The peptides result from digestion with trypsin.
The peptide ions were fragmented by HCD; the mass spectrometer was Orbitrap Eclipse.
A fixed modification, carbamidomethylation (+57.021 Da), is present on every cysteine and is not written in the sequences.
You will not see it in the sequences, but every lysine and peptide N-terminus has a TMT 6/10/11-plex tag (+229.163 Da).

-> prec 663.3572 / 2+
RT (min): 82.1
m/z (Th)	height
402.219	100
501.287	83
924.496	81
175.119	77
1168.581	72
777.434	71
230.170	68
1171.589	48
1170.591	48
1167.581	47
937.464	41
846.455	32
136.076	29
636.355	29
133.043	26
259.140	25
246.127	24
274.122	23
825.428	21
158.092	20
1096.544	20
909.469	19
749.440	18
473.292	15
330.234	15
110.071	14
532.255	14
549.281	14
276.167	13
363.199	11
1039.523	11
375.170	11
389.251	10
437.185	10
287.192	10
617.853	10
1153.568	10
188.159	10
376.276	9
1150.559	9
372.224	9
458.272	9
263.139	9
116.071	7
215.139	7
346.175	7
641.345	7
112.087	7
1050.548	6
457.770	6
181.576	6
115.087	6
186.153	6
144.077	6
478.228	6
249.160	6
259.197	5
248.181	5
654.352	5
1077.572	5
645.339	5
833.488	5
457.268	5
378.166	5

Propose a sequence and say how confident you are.
GDVYICLTR
Confidence: 99%

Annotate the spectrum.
{"175.119": "y1", "276.167": "y2", "389.251": "y3", "549.281": "y4", "825.428": "y6", "924.496": "y7", "1039.523": "y8", "287.192": "b1", "402.219": "b2", "501.287": "b3", "777.434": "b5", "937.464": "b6", "1050.548": "b7", "158.092": "y1-NH3", "259.140": "y2-NH3", "372.224": "y3-NH3", "532.255": "y4-NH3", "645.339": "y5-NH3", "259.197": "a1", "473.292": "a3", "749.440": "a5", "909.469": "a6", "654.352": "parent-H2O++", "215.139": "internal-LT", "246.127": "internal-IC-CO", "263.139": "internal-VY", "274.122": "internal-IC", "375.170": "internal-CLT", "378.166": "internal-DVY", "437.185": "internal-YIC", "112.087": "imm R-NH3", "133.043": "imm C(cam)", "136.076": "imm Y", "230.170": "tag ion"}